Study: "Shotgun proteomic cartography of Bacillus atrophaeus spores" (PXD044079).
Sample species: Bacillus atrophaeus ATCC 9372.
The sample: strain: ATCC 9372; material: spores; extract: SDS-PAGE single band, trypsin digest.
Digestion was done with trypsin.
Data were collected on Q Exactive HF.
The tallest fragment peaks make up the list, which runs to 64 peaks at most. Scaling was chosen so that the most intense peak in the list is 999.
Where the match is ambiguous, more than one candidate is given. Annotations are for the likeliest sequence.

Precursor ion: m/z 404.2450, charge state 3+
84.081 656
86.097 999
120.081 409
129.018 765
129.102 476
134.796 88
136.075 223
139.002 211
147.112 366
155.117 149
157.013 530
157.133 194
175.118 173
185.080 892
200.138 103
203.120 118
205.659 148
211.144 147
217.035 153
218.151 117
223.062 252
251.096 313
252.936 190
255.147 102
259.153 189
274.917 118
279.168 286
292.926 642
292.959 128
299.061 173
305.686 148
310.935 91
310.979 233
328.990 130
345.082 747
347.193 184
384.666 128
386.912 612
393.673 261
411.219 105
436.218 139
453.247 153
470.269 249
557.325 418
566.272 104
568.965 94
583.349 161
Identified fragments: immonium K-NH3 at 84.081 | immonium L/I at 86.097 | y1-H2O+ at 129.102 | y1+ at 147.112 | b2-NH3+ at 211.144 | y5++ at 279.168 | y6-H2O++ at 305.686 | y3+ at 347.193 | internal PIAE at 411.219 | b4-NH3+ at 453.247 | b4+ at 470.269 | y5+ at 557.325 | b5+ at 583.349
Potential peptides:
#1 KVNQLAPIAEK	95%
Mods: none | Calculated mass: 1209.7081 Da | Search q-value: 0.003 | Organism: Bacillus atrophaeus | Observed mass: 1209.713 Da | Order not shown by the fragments: K1-Q4, P7-I8, A9-E10